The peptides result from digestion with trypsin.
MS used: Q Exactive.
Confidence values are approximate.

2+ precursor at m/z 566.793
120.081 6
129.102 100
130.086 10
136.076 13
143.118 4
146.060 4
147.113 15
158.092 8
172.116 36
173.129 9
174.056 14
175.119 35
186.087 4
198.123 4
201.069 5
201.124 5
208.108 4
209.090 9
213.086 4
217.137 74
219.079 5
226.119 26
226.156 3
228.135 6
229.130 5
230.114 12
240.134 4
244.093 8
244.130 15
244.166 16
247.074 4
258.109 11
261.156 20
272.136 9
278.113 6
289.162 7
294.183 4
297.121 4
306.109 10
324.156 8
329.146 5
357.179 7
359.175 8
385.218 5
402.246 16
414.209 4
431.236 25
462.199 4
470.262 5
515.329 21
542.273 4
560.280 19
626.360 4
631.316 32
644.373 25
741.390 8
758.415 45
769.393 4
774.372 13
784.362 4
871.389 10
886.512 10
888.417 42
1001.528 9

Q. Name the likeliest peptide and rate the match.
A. MDKNEILNR 0.99

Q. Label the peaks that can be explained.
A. 158.092 is y1-NH3; 175.119 is y1; 219.079 is a2; 247.074 is b2; 272.136 is y2-NH3; 289.162 is y2; 357.179 is internal NEI; 385.218 is y3-NH3; 402.246 is y3; 470.262 is internal NEIL; 515.329 is y4; 626.360 is y5-H2O; 644.373 is y5; 741.390 is y6-NH3; 758.415 is y6; 886.512 is y7; 1001.528 is y8

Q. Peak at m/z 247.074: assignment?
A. m/z 247.074 is due to b2, that is, the first 2 residues (MD), charge 1+.

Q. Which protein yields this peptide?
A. Phosphohexose mutase family protein (TDE_1998, Q73L67), residues 1 to 9.

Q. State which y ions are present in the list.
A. y1, y2, y3, y4, y5, y6, y7 and y8.

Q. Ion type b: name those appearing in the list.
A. b2.